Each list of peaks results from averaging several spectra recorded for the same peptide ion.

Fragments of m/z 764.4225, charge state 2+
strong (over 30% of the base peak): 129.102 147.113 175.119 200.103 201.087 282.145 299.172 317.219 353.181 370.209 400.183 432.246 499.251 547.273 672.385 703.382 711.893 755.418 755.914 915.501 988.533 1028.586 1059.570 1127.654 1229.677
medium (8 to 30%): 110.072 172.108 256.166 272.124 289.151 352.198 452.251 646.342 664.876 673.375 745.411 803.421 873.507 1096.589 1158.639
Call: QAVAVAN(deam)KVVN(deam)DGIK
Estimated confidence: near certain, 99%
Other candidates: -
Elemental formula: C66H114N18O23
Theoretical neutral mass: 1526.8304 Da
Organism: Escherichia coli
Order not shown by the fragments: Q1-A2, G13-I14
Explained peaks: y10 at 1059.570 | b2 at 200.103 | b3 at 299.172 | p-NH3++ at 755.914 | y9 at 988.533 | b4 at 370.209 | p-H2O++ at 755.418 | b4-NH3 at 353.181 | y12 at 1229.677 | y5 at 547.273 | b3-NH3 at 282.145 | y4 at 432.246 | y3 at 317.219 | y1-H2O at 129.102 | y1 at 147.113 | y11 at 1158.639 | y8 at 873.507 | a2 at 172.108 | y7 at 745.411 | b4-H2O at 352.198 | y6 at 646.342 | y13++ at 664.876 | b5-NH3 at 452.251

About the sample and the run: Sample source (organism): Escherichia coli. Fragmentation by HCD.